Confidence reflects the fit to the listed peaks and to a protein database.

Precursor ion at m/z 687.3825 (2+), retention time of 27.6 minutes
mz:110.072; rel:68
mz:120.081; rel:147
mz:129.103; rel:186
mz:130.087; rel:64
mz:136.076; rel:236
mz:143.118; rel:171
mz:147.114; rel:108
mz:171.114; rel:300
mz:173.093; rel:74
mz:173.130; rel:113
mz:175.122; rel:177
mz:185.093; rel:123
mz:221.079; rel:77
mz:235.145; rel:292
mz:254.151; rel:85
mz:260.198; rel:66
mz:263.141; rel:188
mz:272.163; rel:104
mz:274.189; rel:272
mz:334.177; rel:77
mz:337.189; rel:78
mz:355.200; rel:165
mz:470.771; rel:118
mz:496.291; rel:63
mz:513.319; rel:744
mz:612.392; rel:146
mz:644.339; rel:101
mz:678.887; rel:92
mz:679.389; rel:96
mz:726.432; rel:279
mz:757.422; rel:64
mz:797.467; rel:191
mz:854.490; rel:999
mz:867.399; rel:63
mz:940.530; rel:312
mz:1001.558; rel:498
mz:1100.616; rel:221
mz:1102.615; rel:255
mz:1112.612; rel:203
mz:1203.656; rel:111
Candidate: VATTFGANVPQLR (99%)
Molecular formula: C61H100N18O18; Precursor mass error: +3.0 ppm; Bonds covered: 9 of 12; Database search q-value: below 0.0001; Source protein: Hydrophobe/amphiphile efflux-1 family RND transporter (C3Y92_13040, A0A4P6HPS4); Position in protein: 714-726
Ion assignments: {"y1": 175.122, "y4": 513.319, "y5": 612.392, "y6": 726.432, "y7": 797.467, "y8": 854.490, "y9": 1001.558, "y10": 1102.615, "y11": 1203.656, "b2": 171.114, "b3": 272.163, "y4-NH3": 496.291, "b3-H2O": 254.151, "b4-H2O": 355.200, "a2": 143.118, "internal-AT": 173.093, "Imm-F": 120.081}

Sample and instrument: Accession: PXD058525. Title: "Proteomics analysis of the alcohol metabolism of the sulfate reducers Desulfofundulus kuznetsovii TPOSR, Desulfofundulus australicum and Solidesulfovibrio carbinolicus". Sample details: material: cells; genotype: wild type; treatment: electron donor: methanol; dose: 20 mM; medium: sulfate basal medium with cobalt and vitamin B12; time: mid-exponential phase. Cleaved with trypsin. MS instrument: Orbitrap Exploris 480 | fragmentation: HCD.